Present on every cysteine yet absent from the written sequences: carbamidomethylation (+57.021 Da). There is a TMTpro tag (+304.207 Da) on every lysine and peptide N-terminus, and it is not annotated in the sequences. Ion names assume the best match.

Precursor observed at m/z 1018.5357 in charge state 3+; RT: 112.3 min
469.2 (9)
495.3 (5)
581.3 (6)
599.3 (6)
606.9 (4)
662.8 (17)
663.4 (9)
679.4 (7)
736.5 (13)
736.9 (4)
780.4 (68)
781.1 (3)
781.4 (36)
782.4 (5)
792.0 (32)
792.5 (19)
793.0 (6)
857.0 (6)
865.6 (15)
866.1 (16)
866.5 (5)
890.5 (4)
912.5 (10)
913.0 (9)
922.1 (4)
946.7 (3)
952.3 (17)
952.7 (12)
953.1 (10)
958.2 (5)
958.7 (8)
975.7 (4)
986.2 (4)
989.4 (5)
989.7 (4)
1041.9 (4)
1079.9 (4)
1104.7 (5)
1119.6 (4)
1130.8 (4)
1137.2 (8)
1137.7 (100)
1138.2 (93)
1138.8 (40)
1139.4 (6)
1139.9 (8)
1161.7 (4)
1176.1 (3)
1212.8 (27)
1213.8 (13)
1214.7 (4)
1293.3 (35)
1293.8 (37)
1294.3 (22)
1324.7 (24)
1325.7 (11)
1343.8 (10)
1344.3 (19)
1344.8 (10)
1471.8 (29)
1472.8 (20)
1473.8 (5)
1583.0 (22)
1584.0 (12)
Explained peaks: 469.2 = y3; 780.4 = y6; 1212.8 = y7; 606.9 = y7 2+; 1583.0 = y11; 792.0 = y11 2+; 865.6 = y12 2+; 975.7 = y14 2+; 679.4 = b3; 890.5 = b5; 989.7 = b6; 1104.7 = b7; 1161.7 = b8; 1324.7 = b9; 1471.8 = b10; 736.5 = b10 2+; 1137.7 = b15 2+; 1293.3 = b18 2+; 1343.8 = b19 2+; 1130.8 = y17-H2O 2+; 912.5 = b14-H2O 2+; 1213.8 = y7 iso1; 1325.7 = b9 iso1; 1472.8 = b10 iso1; 1584.0 = y11 iso1
Candidate peptides:
1. ITCPNVDGYFPSSVKPTITWY	almost certain, 99%
Theoretical neutral mass: 3052.5865 Da
Precursor error: -0.4 ppm
Bond coverage: 11 of 20
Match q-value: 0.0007
Specificity: one end was not made by the enzyme

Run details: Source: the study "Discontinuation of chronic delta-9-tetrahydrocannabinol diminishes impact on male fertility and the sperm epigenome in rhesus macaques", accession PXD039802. Organism: Macaca mulatta. Sample conditions: run type: fraction series; material: seminal fluid; mixed conditions: pre-THC, moderate THC, heavy THC and post-discontinuation samples plus pooled reference. The protein sample was treated with trypsin for digestion. Source instrument: Orbitrap Fusion. Low-resolution MS/MS; allow 0.5 m/z on fragment masses.